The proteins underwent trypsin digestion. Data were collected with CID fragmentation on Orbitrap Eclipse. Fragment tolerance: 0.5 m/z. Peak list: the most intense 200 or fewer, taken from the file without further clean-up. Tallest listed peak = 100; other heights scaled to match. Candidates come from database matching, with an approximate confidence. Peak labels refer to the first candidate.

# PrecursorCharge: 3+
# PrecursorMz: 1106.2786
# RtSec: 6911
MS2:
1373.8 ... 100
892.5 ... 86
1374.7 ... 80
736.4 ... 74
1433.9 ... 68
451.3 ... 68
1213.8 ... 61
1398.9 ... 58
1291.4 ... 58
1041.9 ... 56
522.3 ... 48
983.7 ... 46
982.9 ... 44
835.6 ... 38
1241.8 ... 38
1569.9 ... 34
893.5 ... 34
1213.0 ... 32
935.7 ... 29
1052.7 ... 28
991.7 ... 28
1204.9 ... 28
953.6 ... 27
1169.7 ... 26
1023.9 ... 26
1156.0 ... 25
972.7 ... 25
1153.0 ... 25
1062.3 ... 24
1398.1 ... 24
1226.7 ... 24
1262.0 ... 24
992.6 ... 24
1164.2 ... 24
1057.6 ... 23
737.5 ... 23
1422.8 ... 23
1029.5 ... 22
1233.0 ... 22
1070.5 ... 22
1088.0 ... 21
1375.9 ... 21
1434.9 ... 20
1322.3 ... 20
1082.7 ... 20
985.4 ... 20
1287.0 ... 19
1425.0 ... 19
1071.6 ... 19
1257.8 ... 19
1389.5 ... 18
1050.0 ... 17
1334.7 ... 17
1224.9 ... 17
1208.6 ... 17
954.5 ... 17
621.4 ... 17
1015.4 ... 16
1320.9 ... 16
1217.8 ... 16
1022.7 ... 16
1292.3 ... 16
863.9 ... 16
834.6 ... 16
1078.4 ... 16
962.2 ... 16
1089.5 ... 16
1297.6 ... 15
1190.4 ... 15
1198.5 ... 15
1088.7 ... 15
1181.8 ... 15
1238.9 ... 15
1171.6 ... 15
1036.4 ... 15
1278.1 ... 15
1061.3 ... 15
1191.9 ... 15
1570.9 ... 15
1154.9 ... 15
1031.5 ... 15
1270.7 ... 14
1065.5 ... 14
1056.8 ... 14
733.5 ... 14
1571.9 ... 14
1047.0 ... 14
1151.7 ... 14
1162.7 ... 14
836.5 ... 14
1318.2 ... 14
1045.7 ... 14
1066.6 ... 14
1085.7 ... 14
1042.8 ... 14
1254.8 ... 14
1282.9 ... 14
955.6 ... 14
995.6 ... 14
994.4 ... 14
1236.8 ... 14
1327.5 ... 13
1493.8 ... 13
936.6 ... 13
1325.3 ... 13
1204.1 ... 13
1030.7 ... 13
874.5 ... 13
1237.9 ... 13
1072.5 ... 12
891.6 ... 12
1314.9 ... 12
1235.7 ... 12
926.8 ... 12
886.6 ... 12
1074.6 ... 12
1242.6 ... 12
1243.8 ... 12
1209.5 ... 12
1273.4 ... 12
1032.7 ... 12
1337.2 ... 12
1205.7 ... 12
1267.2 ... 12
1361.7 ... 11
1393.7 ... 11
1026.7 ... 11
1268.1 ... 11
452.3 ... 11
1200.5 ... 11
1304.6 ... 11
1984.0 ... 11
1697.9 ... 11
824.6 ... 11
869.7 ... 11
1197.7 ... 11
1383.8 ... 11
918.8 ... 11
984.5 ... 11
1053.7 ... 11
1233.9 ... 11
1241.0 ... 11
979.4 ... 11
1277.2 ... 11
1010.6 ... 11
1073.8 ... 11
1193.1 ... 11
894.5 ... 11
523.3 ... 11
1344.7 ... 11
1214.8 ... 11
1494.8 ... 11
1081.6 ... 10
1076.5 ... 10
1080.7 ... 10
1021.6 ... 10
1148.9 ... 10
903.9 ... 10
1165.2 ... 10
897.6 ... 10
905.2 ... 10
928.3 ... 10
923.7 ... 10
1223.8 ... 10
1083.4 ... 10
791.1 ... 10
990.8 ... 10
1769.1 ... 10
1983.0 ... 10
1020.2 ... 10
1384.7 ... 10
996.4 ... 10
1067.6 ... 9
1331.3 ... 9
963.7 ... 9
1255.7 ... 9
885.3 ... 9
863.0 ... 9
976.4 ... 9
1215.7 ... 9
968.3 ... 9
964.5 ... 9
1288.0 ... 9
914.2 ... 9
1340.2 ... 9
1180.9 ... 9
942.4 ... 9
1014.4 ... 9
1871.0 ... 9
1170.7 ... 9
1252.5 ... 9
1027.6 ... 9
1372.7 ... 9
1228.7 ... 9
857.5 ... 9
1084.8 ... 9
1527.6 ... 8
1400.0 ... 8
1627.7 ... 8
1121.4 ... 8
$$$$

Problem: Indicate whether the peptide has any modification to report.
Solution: Yes. Modification(s): a TMTpro tag on the N-terminus and a TMTpro tag on K27.

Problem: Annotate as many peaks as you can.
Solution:
1373.8	b10
892.5	y6
1374.7	b10 iso1
736.4	y4
1433.9	b26^2
451.3	y1
1291.4	b23^2
1041.9	b18^2
522.3	y2
835.6	y5
1241.8	b22^2
1569.9	b12
893.5	y6 iso1
1213.0	b21^2
935.7	b6 or b16^2
991.7	y7
1169.7	b8
972.7	y17^2
1226.7	b9
737.5	y4 iso1
1334.7	y10
621.4	y3
1022.7	b7
834.6	b5
1191.9	y21^2
1570.9	b12 iso1
733.5	b4
836.5	y5 iso1
1235.7	y9
1074.6	y19^2
452.3	y1 iso1
1984.0	b17 iso1
1697.9	b14
523.3	y2 iso1
1769.1	b15
1983.0	b17
1170.7	b8 iso1

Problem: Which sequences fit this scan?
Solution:
1. [+304.2071]-LDSLTTSFGFPVGAATLVDEVGVDVAK[+304.2071]: very high, 99%